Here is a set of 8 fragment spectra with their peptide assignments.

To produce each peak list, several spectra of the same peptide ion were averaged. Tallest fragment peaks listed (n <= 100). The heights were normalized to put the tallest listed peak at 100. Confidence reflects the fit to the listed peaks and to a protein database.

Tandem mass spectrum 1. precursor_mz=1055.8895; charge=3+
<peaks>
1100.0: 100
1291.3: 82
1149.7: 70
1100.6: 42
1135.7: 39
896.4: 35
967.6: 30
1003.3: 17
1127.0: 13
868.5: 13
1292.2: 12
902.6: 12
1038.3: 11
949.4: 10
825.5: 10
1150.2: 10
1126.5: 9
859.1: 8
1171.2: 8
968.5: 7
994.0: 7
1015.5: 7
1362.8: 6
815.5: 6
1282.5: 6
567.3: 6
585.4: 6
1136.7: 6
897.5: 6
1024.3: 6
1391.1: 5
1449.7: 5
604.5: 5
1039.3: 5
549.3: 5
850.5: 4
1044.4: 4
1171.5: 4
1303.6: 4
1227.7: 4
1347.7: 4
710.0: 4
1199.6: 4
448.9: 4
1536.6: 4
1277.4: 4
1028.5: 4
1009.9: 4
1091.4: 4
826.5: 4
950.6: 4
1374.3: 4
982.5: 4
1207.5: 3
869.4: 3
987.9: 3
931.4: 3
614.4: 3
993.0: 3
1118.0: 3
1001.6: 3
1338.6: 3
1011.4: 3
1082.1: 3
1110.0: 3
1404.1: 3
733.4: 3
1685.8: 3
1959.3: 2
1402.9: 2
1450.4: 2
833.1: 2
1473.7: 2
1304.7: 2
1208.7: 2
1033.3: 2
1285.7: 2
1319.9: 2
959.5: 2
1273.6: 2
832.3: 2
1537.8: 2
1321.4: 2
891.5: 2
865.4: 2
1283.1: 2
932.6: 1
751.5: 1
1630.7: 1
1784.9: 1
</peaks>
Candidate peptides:
1. SVPTSIPSVVPANISSPNPNPTLAPNPTGPSR	99%
Backbone bonds with an ion: 12 of 31 | Protein match: Uncharacterized calcium-binding protein C800.10c (SPBC800.10c, Q9HGL2) | Order taken from the database: S1-S5, P7-V9, P11-I14, P17-N18, P19-N20, P21-L23, P25-N26, P27-R32
Fragment matches: 448.9 -> y9²⁺, 567.3 -> b6-H2O, 585.4 -> b6, 604.5 -> y12²⁺, 614.4 -> y6, 710.0 -> y14²⁺, 815.5 -> y16²⁺, 825.5 -> y8, 826.5 -> y8 isotope, 859.1 -> y17²⁺, 868.5 -> b9, 869.4 -> b9 isotope, 896.4 -> y9, 897.5 -> y9 isotope, 902.6 -> y18²⁺, 967.6 -> b10, 968.5 -> b10 isotope, 1100.0 -> y22²⁺, 1126.5 -> b23-H2O²⁺, 1135.7 -> b12 or b23²⁺, 1149.7 -> y23²⁺, 1171.2 -> b24²⁺, 1291.3 -> y26²⁺, 1347.7 -> y27²⁺, 1362.8 -> b14, 1449.7 -> b15

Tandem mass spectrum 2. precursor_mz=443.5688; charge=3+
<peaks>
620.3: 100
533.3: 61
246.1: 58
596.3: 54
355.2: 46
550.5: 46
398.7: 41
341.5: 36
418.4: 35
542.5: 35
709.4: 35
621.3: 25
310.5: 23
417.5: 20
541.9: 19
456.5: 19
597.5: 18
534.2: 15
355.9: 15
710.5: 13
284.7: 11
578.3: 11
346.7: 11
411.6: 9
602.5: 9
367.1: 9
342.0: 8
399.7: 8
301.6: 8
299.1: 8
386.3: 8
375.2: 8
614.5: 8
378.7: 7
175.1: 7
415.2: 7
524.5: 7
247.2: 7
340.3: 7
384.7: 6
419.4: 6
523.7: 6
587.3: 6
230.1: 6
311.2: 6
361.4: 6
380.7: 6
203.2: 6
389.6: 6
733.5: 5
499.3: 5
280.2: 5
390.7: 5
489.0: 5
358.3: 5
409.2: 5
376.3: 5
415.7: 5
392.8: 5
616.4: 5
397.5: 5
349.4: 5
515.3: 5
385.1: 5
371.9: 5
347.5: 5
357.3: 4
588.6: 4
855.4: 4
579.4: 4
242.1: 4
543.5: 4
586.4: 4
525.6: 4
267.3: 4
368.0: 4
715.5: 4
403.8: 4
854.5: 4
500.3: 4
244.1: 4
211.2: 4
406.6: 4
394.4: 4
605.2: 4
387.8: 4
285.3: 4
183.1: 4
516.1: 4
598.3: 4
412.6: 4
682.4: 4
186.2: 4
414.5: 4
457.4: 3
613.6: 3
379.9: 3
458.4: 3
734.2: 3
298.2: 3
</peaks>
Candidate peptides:
1. TQRPIISDGDAR	99%
Backbone bonds with an ion: 8 of 11 | Protein match: Probable nucleolar complex protein 14 (nop14, O43051) | Order taken from the database: T1-Q2, P4-I5, G9-D10
Fragment matches: 175.1 -> y1, 230.1 -> b2, 246.1 -> y2, 299.1 -> b5²⁺, 301.6 -> y6-H2O²⁺, 310.5 -> y6²⁺, 346.7 -> b6-NH3²⁺ or b6-H2O²⁺, 355.2 -> b6²⁺, 367.1 -> y7²⁺, 386.3 -> b3, 398.7 -> b7²⁺, 418.4 -> y4, 419.4 -> y4 isotope, 456.5 -> b8²⁺, 533.3 -> y5, 534.2 -> y5 isotope, 542.5 -> b10²⁺, 550.5 -> y10²⁺, 596.3 -> b5, 620.3 -> y6, 621.3 -> y6 isotope, 709.4 -> b6, 710.5 -> b6 isotope

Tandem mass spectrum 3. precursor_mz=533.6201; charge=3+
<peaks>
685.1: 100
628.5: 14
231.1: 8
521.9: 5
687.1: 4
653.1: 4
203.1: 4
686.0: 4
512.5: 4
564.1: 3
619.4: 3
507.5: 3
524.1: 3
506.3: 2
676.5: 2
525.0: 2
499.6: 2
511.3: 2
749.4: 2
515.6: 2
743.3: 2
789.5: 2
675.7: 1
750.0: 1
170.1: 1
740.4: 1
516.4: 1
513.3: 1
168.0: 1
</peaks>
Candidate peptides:
1. TELEEIM[Oxidation]LLNLHK	99%
Backbone bonds with an ion: 4 of 12 | Protein match: 26S proteasome regulatory subunit rpn11 (rpn11, P41878) | Order taken from the database: T1-E2, I6-K13
Fragment matches: 203.1 -> a2, 231.1 -> b2, 499.6 -> y8²⁺, 564.1 -> y9²⁺, 619.4 -> y10-H2O²⁺, 628.5 -> y10²⁺, 685.1 -> y11²⁺

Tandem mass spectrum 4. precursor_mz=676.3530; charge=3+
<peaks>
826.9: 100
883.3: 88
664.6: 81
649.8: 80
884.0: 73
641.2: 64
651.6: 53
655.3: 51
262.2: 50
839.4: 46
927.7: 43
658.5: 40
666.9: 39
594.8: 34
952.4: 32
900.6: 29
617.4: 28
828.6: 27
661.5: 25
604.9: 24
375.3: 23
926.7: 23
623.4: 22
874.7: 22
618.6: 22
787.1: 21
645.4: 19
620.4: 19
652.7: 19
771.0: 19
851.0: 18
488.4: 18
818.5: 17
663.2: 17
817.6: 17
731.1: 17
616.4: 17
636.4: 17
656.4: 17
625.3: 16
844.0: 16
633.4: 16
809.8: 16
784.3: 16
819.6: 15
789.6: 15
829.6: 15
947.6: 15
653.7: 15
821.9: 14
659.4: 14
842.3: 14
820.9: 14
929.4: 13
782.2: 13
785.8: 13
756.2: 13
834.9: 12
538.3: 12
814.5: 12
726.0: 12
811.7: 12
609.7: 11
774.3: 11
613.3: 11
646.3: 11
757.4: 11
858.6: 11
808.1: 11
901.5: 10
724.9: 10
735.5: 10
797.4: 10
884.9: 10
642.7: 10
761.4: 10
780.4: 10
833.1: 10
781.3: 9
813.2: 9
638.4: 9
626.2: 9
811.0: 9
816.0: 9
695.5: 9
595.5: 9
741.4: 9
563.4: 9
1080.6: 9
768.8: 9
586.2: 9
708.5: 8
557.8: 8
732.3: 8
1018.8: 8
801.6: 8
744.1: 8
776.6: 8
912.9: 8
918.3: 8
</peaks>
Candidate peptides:
1. YYQASLLLQESDQLLSR	99%
Backbone bonds with an ion: 12 of 16 | Protein match: Conserved oligomeric Golgi complex subunit 5 (cog5, O42962) | Order taken from the database: A4-S5, S11-D12, S16-R17
Fragment matches: 262.2 -> y2, 375.3 -> y3, 488.4 -> y4, 538.3 -> y9²⁺, 594.8 -> y10²⁺, 613.3 -> b5, 616.4 -> y5, 651.6 -> y11²⁺, 787.1 -> y14²⁺, 818.5 -> y7, 826.9 -> b14²⁺, 839.4 -> b7, 851.0 -> y15²⁺, 883.3 -> b15²⁺, 918.3 -> b16-H2O²⁺, 947.6 -> y8, 952.4 -> b8, 1080.6 -> b9

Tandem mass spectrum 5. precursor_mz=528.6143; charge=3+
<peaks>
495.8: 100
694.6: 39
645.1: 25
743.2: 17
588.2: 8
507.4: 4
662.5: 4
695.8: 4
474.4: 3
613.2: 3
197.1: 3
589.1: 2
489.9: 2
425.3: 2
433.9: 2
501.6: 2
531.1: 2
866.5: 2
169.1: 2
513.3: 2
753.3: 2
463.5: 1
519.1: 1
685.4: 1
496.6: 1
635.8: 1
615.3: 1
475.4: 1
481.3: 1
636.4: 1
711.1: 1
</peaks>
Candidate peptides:
1. VPVIDGHLM[Oxidation]C[Carbamidomethyl]ISVK	99%
Backbone bonds with an ion: 4 of 13 | Protein match: Aspartate-semialdehyde dehydrogenase (hom2, P78780) | Order taken from the database: I4-H7, L8-K14
Fragment matches: 197.1 -> b2, 433.9 -> y7²⁺, 495.8 -> y13³⁺, 588.2 -> y10²⁺ or y5-H2O, 645.1 -> y11²⁺, 694.6 -> y12²⁺, 743.2 -> y13²⁺

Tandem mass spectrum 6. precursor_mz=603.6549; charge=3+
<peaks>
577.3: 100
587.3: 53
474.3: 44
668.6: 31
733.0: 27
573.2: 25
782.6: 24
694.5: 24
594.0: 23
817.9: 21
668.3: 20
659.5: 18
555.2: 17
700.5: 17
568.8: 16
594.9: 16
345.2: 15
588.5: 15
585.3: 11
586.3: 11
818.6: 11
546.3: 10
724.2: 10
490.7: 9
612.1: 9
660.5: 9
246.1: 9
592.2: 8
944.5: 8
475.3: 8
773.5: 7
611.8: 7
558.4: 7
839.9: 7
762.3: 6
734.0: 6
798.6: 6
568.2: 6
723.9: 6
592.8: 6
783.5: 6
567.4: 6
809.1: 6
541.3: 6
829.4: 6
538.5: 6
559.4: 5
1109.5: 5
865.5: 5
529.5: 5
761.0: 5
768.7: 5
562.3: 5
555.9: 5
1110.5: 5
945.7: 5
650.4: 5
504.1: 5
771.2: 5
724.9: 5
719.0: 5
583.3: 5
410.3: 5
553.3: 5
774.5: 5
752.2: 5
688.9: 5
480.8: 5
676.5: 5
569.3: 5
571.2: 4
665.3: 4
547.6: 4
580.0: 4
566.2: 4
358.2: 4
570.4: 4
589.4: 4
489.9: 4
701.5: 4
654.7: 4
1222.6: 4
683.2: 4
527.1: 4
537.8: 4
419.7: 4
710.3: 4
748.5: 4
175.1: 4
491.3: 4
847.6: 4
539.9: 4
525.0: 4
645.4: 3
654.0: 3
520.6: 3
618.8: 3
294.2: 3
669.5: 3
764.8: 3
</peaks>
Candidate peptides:
1. VAHSGNVSLDEIIEVAR	99%
Backbone bonds with an ion: 11 of 16 | Order taken from the database: V1-N6
Fragment matches: 175.1 -> y1, 246.1 -> y2, 345.2 -> y3, 474.3 -> y4, 475.3 -> y4 isotope, 490.7 -> b10²⁺, 529.5 -> y9²⁺, 546.3 -> b11-H2O²⁺, 555.2 -> b11²⁺, 566.2 -> b6, 573.2 -> y10²⁺, 587.3 -> y5, 612.1 -> b12²⁺, 659.5 -> b13-H2O²⁺, 665.3 -> b7, 668.6 -> b13²⁺, 700.5 -> y6, 701.5 -> y6 isotope, 733.0 -> b14²⁺, 782.6 -> b15²⁺, 817.9 -> b16²⁺, 829.4 -> y7, 865.5 -> b9, 944.5 -> y8, 1109.5 -> b11, 1222.6 -> b12

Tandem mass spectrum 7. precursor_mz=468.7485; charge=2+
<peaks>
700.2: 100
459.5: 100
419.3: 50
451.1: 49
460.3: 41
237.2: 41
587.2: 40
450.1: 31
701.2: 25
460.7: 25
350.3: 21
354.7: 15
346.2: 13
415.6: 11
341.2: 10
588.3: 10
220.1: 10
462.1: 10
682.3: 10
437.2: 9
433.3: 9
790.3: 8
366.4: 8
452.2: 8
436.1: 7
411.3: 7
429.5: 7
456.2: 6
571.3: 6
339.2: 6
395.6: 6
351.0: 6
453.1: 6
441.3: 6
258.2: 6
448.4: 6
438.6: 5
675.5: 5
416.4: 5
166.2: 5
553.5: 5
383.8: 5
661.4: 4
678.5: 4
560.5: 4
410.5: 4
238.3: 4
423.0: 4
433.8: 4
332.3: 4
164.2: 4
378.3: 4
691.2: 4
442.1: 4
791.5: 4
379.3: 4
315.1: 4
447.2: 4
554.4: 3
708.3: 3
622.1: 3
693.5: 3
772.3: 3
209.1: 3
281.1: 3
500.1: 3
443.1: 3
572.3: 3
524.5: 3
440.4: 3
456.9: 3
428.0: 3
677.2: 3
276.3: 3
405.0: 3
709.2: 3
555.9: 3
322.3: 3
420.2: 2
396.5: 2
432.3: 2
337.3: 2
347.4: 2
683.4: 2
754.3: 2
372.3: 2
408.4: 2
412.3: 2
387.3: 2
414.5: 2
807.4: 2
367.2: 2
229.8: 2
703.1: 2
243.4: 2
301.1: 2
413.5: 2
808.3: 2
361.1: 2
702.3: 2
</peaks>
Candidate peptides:
1. VHISSHEK	99%
Backbone bonds with an ion: 6 of 7 | Protein match: RbAp48-related WD40 repeat-containing protein prw1 (prw1, O14021) | Order taken from the database: S5-H6
Fragment matches: 209.1 -> a2, 220.1 -> b2-NH3, 237.2 -> b2, 350.3 -> b3, 419.3 -> y7²⁺, 437.2 -> b4, 459.5 -> parent-H2O²⁺, 500.1 -> y4, 587.2 -> y5, 588.3 -> y5 isotope, 661.4 -> b6, 682.3 -> y6-H2O, 683.4 -> y6-H2O isotope, 700.2 -> y6, 701.2 -> y6 isotope, 772.3 -> b7-H2O, 790.3 -> b7

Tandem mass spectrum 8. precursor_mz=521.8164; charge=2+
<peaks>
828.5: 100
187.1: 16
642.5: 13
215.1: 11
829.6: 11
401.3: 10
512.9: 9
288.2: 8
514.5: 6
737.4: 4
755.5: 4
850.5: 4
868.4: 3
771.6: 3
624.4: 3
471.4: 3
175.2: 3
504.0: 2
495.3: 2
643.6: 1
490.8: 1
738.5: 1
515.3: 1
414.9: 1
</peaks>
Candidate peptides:
1. TLGEQLLLR	99%
Backbone bonds with an ion: 6 of 8 | Protein match: Vacuolar protein-sorting protein bro1 (bro1, O13783) | Order taken from the database: E4-Q5
Fragment matches: 175.2 -> y1, 187.1 -> a2, 215.1 -> b2, 288.2 -> y2, 401.3 -> y3 or b4, 471.4 -> y8²⁺, 512.9 -> parent-H2O²⁺, 514.5 -> y4, 624.4 -> b6-H2O, 642.5 -> y5 or b6, 737.4 -> b7-H2O, 755.5 -> b7, 771.6 -> y6, 828.5 -> y7, 829.6 -> y7 isotope, 850.5 -> b8-H2O, 868.4 -> b8

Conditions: The analysed material came from Schizosaccharomyces pombe. Peptides were fragmented with CID. Fragment tolerance: 0.5 m/z.